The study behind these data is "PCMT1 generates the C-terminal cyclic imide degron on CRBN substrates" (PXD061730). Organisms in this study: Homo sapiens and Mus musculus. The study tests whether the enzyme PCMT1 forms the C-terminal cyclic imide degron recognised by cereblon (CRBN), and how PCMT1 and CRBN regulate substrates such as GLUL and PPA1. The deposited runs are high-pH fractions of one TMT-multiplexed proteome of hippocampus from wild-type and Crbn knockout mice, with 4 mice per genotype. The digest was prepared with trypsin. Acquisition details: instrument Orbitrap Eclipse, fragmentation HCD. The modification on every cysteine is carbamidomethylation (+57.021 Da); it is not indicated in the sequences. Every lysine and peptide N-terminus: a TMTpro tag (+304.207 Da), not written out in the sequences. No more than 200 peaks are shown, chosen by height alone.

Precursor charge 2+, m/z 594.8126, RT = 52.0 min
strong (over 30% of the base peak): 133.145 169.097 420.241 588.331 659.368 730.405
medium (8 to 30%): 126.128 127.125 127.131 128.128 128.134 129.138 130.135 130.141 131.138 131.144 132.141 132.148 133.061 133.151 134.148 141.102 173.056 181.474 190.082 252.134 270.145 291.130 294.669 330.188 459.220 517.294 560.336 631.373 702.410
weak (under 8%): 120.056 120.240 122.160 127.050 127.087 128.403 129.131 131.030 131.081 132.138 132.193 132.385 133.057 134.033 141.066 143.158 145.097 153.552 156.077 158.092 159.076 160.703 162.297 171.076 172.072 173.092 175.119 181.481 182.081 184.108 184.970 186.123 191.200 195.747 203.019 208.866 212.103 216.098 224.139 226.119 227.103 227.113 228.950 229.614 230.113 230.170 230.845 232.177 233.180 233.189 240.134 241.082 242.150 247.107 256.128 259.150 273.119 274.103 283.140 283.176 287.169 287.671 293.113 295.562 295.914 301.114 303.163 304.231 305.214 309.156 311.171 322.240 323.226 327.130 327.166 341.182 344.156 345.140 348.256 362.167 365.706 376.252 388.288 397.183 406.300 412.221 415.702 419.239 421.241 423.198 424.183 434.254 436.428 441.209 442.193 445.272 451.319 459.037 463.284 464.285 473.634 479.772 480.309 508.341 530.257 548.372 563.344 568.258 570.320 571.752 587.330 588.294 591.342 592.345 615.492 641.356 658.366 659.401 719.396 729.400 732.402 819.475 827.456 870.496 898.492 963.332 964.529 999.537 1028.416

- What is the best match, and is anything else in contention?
  DPAAAPATGN, probability 99%

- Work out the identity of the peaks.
  190.082 y2, 291.130 y3, 362.167 y4, 459.220 y5, 530.257 y6, 420.241 b1, 517.294 b2, 588.331 b3, 659.368 b4, 730.405 b5, 827.456 b6, 898.492 b7, 999.537 b8, 172.072 y2-H2O, 173.056 y2-NH3, 273.119 y3-H2O, 274.103 y3-NH3, 344.156 y4-H2O, 345.140 y4-NH3, 441.209 y5-H2O, 442.193 y5-NH3, 570.320 b3-H2O, 641.356 b4-H2O, 560.336 a3, 631.373 a4, 702.410 a5, 870.496 a7, 131.081 int TG-CO, 141.066 int TG-H2O, 141.102 int PA-CO, 145.097 int AT-CO, 159.076 int TG, 169.097 int PA, 173.092 int AT, 212.103 int ATG-H2O, 230.113 int ATG, 240.134 int PAA, 252.134 int PAT-H2O, 270.145 int PAT, 311.171 int PAAA, 327.166 int PATG, 341.182 int APAT, 305.214 tag ion, 126.128 tag reporter, 127.125 tag reporter, 127.131 tag reporter, 128.128 tag reporter, 128.134 tag reporter, 129.131 tag reporter, 129.138 tag reporter, 130.135 tag reporter, 130.141 tag reporter, 131.138 tag reporter, 131.144 tag reporter, 132.138 tag reporter, 132.141 tag reporter, 132.148 tag reporter, 133.145 tag reporter, 133.151 tag reporter, 134.148 tag reporter, 421.241 b1 isotope

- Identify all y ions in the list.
  y2, y3, y4, y5 and y6.

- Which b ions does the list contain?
  b1, b2, b3, b4, b5, b6, b7 and b8.